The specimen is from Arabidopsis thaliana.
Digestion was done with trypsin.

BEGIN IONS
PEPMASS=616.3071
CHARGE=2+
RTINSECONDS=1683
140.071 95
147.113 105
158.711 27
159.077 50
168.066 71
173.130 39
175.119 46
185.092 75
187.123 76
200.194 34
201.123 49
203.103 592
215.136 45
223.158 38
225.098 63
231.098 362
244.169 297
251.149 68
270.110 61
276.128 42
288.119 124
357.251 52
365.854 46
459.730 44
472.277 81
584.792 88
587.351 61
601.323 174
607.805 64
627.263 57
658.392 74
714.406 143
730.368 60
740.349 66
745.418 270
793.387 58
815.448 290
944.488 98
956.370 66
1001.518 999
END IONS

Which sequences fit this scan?
TEGETIEDLPK
Reliability: almost certain

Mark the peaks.
y1 147.113, a2 203.103, b2 231.098, y2 244.169, b3-H2O 270.110, b3 288.119, y3 357.251, y4 472.277, y5 601.323, y6 714.406, y7 815.448, y8 944.488, y9 1001.518

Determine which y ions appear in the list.
y1, y2, y3, y4, y5, y6, y7, y8 and y9.

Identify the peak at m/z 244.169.
m/z 244.169 is identified as y2, representing the last 2 residues (PK), charge 1+.

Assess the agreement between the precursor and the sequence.
With a calculated m/z of 616.3063, the error comes to +1.4 ppm.